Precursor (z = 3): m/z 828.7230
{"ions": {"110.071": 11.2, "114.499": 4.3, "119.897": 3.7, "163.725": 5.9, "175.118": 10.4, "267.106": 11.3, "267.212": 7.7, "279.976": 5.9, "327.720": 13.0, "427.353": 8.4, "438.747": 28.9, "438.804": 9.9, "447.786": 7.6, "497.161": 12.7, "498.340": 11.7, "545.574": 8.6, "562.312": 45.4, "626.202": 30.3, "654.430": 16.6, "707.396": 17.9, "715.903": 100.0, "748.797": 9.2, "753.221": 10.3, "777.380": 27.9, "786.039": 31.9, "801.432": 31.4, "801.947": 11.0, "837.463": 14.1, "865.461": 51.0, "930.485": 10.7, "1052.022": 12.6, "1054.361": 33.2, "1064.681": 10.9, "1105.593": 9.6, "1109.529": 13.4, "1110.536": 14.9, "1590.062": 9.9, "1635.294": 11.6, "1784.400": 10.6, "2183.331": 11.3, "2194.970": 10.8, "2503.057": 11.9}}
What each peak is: [(175.12, "y1+ +R"), (498.34, "y4+ +PLL"), (654.43, "y5+ +R"), (327.72, "y5++"), (562.31, "y9++"), (715.90, "y12++ +PPI"), (801.43, "y14++ +GN"), (865.46, "y16++ +GA"), (1052.02, "y19++ +DEE"), (1109.53, "y20++ +D"), (267.11, "b2+ +[Acetyl]-SH"), (497.16, "b4+ +DD"), (626.20, "b5+ +E"), (1054.36, "b10+"), (1105.59, "y9-H2O+"), (707.40, "y12-NH3++"), (110.07, "Imm-H")]
Putative peptide: [Acetyl]-SHDDEEGAGNPPIPEQDRPLLR
P(correct): 0.99
Formula: C104H162N32O39
Calculated mass: 2483.1677 Da
Precursor mass error: -8.3 ppm
Intensity explained: 59%
Bonds covered: 11 of 21
Protein match: Rho GTPase-activating protein 36 (ARHGAP36, Q6ZRI8)
Residues: 510-531
Neutral mass: 2483.147 Da

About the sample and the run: Sample organism: Homo sapiens. The proteins underwent trypsin digestion. Fragmentation method: HCD.